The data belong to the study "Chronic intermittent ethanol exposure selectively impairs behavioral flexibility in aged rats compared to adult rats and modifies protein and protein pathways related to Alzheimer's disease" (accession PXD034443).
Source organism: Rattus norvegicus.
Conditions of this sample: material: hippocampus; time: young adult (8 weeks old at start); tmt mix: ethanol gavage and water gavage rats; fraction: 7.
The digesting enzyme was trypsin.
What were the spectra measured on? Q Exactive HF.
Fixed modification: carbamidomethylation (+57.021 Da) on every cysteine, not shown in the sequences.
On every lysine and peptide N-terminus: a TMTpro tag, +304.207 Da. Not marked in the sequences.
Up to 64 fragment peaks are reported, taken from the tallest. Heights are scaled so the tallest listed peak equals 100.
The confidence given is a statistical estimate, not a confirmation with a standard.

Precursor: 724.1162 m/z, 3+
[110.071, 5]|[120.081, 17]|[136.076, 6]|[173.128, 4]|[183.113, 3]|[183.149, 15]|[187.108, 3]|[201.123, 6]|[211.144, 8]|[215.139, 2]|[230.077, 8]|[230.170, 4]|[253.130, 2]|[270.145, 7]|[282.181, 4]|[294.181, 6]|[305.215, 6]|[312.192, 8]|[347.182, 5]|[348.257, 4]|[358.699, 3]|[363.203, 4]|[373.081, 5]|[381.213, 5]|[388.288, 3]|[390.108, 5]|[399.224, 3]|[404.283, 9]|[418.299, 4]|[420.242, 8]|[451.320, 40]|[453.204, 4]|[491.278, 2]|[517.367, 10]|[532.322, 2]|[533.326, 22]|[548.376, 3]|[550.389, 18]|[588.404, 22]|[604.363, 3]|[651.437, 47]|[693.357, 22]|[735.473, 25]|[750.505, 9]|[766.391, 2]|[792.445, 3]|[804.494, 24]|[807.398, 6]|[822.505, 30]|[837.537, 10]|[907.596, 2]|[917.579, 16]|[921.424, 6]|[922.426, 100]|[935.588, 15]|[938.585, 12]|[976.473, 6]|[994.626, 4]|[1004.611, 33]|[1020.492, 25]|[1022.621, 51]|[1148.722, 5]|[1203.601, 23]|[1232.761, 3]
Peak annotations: 120.081 is imm. F | 173.128 is SL-CO internal | 183.113 is SL-H2O internal | 183.149 is PI-CO internal | 187.108 is SV internal | 201.123 is SL internal | 211.144 is PI internal | 215.139 is IT internal | 294.181 is PIT-H2O internal | 305.215 is intact tag | 312.192 is PIT internal | 399.224 is SPIT internal | 404.283 is b1+ | 451.320 is y1+ | 517.367 is b2+ | 550.389 is y2+ | 588.404 is b3+ | 651.437 is y3+ | 735.473 is b4+ | 750.505 is y4+ | 804.494 is b5-H2O+ | 822.505 is b5+ | 837.537 is y5+ | 907.596 is a6+ | 917.579 is b6-H2O+ | 935.588 is b6+ | 938.585 is y6+ | 994.626 is a7+ | 1004.611 is b7-H2O+ | 1022.621 is b7+ | 1148.722 is y8+ | 1232.761 is b9+
Rank 1: VLAFSLSPITSVTVK
Est. probability: 99%
Modified residues: only the fixed ones | Mass error: -0.1 ppm | Explained intensity: 60% | Backbone bonds with an ion: 13 of 14 | Neutral mass: 2169.327 Da | Stretches of unproven order: P8-I9